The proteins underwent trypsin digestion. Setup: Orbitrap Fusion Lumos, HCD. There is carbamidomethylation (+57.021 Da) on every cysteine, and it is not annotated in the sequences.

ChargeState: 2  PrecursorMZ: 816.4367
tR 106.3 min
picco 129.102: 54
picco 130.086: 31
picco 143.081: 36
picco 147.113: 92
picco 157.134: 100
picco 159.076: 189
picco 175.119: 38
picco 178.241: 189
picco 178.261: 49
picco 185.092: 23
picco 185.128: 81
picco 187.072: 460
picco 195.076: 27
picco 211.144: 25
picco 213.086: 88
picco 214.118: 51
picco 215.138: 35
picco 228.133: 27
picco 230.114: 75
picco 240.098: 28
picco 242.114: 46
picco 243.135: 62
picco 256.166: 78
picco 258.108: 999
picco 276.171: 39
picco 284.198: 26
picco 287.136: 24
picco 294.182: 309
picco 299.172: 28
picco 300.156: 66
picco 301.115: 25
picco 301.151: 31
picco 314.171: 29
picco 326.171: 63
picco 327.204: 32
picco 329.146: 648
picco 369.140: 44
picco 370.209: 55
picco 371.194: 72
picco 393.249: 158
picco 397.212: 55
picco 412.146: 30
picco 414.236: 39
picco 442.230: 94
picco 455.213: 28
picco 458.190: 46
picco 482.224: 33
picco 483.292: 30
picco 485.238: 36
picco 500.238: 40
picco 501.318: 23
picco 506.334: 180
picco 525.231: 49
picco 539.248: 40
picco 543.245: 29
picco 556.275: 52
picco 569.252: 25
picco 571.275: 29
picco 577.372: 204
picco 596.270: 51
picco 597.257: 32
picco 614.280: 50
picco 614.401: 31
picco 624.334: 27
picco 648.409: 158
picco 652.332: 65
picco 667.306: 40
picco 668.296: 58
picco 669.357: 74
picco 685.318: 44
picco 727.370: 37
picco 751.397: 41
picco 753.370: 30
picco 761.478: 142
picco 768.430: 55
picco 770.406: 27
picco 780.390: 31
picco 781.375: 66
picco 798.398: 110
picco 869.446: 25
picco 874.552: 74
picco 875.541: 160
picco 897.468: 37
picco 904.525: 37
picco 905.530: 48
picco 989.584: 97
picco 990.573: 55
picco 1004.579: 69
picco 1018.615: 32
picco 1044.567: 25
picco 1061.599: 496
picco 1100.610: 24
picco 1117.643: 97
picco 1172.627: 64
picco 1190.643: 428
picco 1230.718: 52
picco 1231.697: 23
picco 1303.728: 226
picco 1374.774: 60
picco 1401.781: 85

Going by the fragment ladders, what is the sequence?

Converting the precursor at m/z 816.4367 (2+) to neutral mass gives 1630.859 Da.

We read the y series from the C-terminus, starting from water plus a proton (19.018):
y1 147.113: +128.095 = K
y2 294.182: +147.069 = F
y3 393.249: +99.067 = V
y4 506.334: +113.085 = L/I
y5 577.372: +71.038 = A
y6 648.409: +71.037 = A
y8 875.541: +227.132 = a gap, perhaps A + R, or L/I + N, or Q + V
y9 1004.579: +129.038 = E
y10 1061.599: +57.020 = G
y11 1190.643: +129.044 = E
y12 1303.728: +113.085 = L/I
y13 1374.774: +71.046 = A
Step from the final y ion to the whole peptide (MH+): 257.09 = a gap, perhaps C(+57.02) + P, or E + Q

In the b series, reading runs from the N-terminus and begins at a proton (1.007):
b? 187.072: +186.065 = a gap, perhaps W, or A + D, or E + G
b? 258.108: +71.036 = A
b? 329.146: +71.038 = A
b? 442.230: +113.084 = L/I
b? 571.275: +129.045 = E

Putting the steps together: [186.065 Da]AALEGE[227.132 Da]AALVFK. This is not a full sequence. L = Leu or Ile.

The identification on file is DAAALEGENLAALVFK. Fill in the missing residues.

186.065: DA, 186.064 by calculation
227.132: NL, 227.127 by calculation
The whole peptide comes to 1630.857 Da, against 1630.859 measured.

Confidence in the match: 0.99
Marked peaks: 129.102 (y1-H2O), 130.086 (y1-NH3), 143.081 (int. AA), 147.113 (y1), 157.134 (int. AL-CO), 159.076 (a2), 185.128 (int. AL), 187.072 (b2), 214.118 (int. AAA), 215.138 (int. LE-CO), 228.133 (int. NL), 230.114 (a3), 240.098 (b3-H2O), 243.135 (int. LE), 256.166 (int. AAL), 258.108 (b3), 276.171 (y2-H2O), 284.198 (int. ALV), 294.182 (y2), 299.172 (int. NLA), 300.156 (int. LEG), 301.115 (int. GEN), 301.151 (a4), 314.171 (int. ALE), 327.204 (int. AAAL), 329.146 (b4), 370.209 (int. NLAA), 371.194 (int. ALEG), 393.249 (y3), 414.236 (a5), 442.230 (b5), 506.334 (y4), 571.275 (b6), 577.372 (y5), 648.409 (y6), 875.541 (y8), 1004.579 (y9), 1044.567 (y10-NH3), 1061.599 (y10), 1172.627 (y11-H2O), 1190.643 (y11), 1303.728 (y12), 1374.774 (y13)
Apparently also in the isolation window: TQGNLQDLFLNVLR (2+, m/z 815.95): 175.119 (y1), 287.136 (b3), 501.318 (y4), 614.401 (y5), 874.552 (y7), 989.584 (y8), 1117.643 (y9), 1230.718 (y10), 1401.781 (y12)